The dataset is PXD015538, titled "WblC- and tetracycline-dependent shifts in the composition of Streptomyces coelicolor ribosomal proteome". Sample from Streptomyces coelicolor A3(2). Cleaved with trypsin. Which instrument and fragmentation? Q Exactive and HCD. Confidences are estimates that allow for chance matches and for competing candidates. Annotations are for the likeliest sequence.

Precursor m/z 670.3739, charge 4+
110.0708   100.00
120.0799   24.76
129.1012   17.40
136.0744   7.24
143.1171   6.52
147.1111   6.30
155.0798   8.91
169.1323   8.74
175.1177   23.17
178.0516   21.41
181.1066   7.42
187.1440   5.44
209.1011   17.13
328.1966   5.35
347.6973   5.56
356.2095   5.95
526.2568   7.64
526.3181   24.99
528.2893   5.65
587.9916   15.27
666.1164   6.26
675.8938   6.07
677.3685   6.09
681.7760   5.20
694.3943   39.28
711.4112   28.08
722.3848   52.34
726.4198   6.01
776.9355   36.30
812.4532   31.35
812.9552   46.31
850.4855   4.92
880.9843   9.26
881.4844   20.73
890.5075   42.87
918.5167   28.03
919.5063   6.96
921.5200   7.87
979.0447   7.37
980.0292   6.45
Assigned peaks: 175.12 is y_1; 711.41 is y_7; 356.21 is y_7++; 526.32 is y_10++; 675.89 is y_13++; 726.42 is y_14++; 776.94 is y_15++; 812.45 is y_16++; 880.98 is y_17++; 979.04 is y_19++; 722.38 is b_7; 918.52 is b_9; 528.29 is b_10++; 328.20 is y_3-NH3; 694.39 is y_7-NH3; 347.70 is y_7-NH3++; 850.49 is y_8-NH3; 921.52 is y_9-NH3; 666.12 is prec-NH3++++; 155.08 is GP internal; 181.11 is HA-CO internal; 209.10 is HA internal; 110.07 is imm(H); 812.96 is y_16++ isotope
Top hit: RSPQGPVPVHATTLADLARPPATGLR (high, 90%)
Molecular formula: C117H196N38O34 | Precursor mass error: -4.1 ppm | Share of listed intensity explained: 71% | Bond coverage: 9 of 25 | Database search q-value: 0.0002 | Protein's organism: Streptomyces coelicolor | Precursor neutral mass: 2677.466 Da